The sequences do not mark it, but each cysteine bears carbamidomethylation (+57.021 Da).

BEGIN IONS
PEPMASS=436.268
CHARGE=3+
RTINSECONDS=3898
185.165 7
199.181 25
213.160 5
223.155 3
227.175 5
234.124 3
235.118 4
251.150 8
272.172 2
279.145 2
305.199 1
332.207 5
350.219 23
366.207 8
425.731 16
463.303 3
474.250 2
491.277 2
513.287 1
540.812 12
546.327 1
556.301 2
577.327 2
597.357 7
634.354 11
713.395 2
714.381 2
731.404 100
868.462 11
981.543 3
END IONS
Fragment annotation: 731.404 (y7) | 199.181 (a2) | 350.219 (int VIH) | 425.731 (y8-H2O++) | 540.812 (y10++) | 634.354 (y6) | 868.462 (y8) | 366.207 (y7++) | 251.150 (int IH) | 597.357 (y11++) | 185.165 (int IV-CO) | 227.175 (b2) | 213.160 (int IV) | 235.118 (int HP) | 981.543 (y9) | 223.155 (int IH-CO) | 463.303 (int IVIH) | 714.381 (y7-NH3) | 491.277 (y9++) | 577.327 (y5) | 713.395 (y7-H2O)
Top candidate: IIVIHPGSTTLR
How sure: almost certain
Could also be: n/a
Modifications: none
Chemical formula: C59H103N17O16
Calculated mass: 1305.7769 Da
Intensity explained: 93%
Protein's organism: Homo sapiens

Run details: The sample originates from Homo sapiens. Sample conditions: run type: fraction series; material: cell lysate tryptic digest; method: 2D SCX-RP UHPLC-MS/MS, long gradients; fraction: SCX 100 mM salt step. The technique used to fragment the peptides was HCD.